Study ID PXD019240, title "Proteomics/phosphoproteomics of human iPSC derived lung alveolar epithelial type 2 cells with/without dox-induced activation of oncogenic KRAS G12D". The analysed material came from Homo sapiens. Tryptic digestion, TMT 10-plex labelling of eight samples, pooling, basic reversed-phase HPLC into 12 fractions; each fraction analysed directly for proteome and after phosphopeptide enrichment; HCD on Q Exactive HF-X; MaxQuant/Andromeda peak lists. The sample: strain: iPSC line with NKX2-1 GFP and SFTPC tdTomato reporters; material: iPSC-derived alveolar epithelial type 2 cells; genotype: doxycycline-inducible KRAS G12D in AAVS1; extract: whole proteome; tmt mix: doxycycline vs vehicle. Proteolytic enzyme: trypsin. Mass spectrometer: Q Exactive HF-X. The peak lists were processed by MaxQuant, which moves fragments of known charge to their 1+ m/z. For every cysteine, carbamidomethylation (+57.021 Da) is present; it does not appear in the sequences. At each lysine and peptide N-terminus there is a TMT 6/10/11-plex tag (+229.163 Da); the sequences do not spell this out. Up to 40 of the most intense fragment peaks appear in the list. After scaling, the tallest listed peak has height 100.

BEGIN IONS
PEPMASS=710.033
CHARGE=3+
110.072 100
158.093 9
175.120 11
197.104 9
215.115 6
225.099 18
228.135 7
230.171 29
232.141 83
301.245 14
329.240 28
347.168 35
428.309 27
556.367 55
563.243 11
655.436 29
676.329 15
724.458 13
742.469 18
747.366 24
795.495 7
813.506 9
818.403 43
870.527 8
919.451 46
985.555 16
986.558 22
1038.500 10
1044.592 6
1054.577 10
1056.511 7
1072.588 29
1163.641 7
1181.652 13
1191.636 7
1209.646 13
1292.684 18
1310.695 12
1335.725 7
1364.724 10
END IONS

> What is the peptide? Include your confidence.
VVQVSAGDSHTAALTDDGR (near certain)

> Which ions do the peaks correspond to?
110.07  imm(H)
232.14  y2
556.37  b3
919.45  y9
818.40  y8
347.17  y3
1072.59  b9
230.17  cleaved tag
655.44  b4
329.24  b1
428.31  b2
747.37  y7
1292.68  b11-H2O
225.10  SH internal
742.47  b5
985.56  b8
676.33  y6
301.25  a1
724.46  b5-H2O
1181.65  a10
1209.65  b10
1310.70  b11
563.24  y5
175.12  y1
1038.50  y10-H2O
1054.58  b9-H2O
197.10  SH-CO internal
158.09  y1-NH3
813.51  b6
870.53  b7
795.50  b6-H2O
1191.64  b10-H2O
228.14  VQ internal
1056.51  y10
1044.59  a9
215.12  y2-NH3